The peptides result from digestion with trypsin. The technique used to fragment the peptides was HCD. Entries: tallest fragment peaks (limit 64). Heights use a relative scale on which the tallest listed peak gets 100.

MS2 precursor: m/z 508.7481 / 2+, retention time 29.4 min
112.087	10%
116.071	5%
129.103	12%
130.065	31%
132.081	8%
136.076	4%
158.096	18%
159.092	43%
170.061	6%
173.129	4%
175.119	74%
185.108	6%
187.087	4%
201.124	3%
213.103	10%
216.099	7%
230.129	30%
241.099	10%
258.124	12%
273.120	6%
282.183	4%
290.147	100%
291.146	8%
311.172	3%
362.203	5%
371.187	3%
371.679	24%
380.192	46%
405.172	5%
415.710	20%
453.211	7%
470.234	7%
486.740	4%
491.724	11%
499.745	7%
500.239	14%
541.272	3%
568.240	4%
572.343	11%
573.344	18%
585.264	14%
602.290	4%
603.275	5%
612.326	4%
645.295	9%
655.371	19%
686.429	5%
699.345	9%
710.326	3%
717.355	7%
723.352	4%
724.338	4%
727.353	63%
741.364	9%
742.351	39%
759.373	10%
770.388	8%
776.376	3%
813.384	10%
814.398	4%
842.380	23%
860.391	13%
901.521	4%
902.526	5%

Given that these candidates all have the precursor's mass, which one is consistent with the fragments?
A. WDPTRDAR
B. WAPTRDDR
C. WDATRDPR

B fits best.

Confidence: 98%
Ion assignments:
112.087: immonium R-NH3
159.092: immonium W
175.119: y1+
230.129: a2+
258.124: b2+
273.120: y2-NH3+
290.147: y2+
371.187: y6-H2O++
371.679: y6-NH3++
380.192: y6++
405.172: y3+
415.710: y7++
470.234: PTRD internal
499.745: precursor-H2O++
500.239: precursor-NH3++
585.264: PTRDD internal
612.326: b5+
645.295: y5-NH3+
710.326: b6-NH3+
727.353: b6+
741.364: y6-H2O+
742.351: y6-NH3+
759.373: y6+
813.384: y7-NH3+
842.380: b7+